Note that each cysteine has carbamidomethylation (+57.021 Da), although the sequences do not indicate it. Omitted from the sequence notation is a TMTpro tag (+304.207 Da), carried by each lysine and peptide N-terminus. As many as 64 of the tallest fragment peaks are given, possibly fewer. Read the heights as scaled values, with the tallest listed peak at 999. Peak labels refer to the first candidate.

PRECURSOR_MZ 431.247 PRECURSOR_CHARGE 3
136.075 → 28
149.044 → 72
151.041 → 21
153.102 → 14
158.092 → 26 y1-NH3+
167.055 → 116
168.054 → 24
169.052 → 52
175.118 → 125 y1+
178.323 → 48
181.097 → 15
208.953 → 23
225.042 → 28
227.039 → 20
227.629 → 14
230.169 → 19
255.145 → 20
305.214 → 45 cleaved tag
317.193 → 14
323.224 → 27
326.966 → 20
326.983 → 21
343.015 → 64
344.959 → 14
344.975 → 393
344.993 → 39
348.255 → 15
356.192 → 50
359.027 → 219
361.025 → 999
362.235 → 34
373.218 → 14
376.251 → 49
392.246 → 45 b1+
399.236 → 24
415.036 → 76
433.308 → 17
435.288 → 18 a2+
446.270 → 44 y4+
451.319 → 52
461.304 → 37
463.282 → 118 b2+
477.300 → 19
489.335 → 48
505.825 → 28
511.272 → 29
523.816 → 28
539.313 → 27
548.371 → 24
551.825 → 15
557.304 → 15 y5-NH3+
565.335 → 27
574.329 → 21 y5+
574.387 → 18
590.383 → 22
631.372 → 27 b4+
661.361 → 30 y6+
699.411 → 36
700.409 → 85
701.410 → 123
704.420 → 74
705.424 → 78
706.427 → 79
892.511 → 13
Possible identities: {"SAPASQASLR": "90%"}
Modified residues: only the fixed ones
Elemental formula: C48[13C]7H95N15[15N]2O18
Monoisotopic mass: 1290.7217 Da
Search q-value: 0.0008
Source protein: Nuclear mitotic apparatus protein 1 (NUMA1, Q14980)
Species: Homo sapiens

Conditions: The sample was prepared from Homo sapiens. Sample conditions: strain: SK-N-BE(2)C; material: cells; medium: DMEM with 10% fetal bovine serum; mixed conditions: Regorafenib vs DMSO vehicle, DHODH shRNA knockdown vs LacZ control; fraction: fraction 7. Digestion of the proteins employed trypsin. Spectra were acquired by HCD fragmentation; the instrument was Orbitrap Fusion Lumos.